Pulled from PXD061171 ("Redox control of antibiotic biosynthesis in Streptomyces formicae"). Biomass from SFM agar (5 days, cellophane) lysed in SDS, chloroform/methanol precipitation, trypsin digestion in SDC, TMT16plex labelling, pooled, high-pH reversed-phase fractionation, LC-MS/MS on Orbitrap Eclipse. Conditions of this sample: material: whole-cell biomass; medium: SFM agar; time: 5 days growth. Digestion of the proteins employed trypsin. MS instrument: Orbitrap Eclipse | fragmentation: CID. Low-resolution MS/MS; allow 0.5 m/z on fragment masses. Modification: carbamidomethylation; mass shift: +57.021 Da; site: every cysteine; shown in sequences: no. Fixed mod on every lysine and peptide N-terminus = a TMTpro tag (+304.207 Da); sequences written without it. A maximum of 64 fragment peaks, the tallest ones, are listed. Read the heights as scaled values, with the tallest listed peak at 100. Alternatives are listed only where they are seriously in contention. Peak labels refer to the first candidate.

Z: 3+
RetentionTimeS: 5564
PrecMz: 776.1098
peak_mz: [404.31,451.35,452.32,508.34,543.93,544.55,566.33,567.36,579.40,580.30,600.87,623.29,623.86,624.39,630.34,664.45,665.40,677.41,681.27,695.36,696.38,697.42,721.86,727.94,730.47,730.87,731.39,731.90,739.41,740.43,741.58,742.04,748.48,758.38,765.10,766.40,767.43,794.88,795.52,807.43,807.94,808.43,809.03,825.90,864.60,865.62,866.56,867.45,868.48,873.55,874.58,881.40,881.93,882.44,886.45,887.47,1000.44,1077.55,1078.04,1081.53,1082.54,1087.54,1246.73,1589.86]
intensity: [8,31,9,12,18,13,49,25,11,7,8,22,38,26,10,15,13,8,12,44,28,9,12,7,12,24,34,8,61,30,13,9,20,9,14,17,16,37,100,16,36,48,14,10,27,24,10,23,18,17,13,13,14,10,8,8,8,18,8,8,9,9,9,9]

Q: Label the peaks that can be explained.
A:
451.35: y1+ +K
566.33: y2+ +D
695.36: y3+ +E
766.40: y4+ +A
867.45: y5+ +T
1081.53: y7+ +DV
404.31: b1+ +V
664.45: b3+ +FL
864.60: b5+ +LS
623.86: b9++
681.27: b10++ +D
730.87: b11++ +V
881.40: b14++ +TAE
677.41: y3-H2O+
748.48: y4-H2O+
807.43: b13-H2O++
452.32: y1+ iso1

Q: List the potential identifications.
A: VFLLSPANVDVTAEDK
Certainty: 99%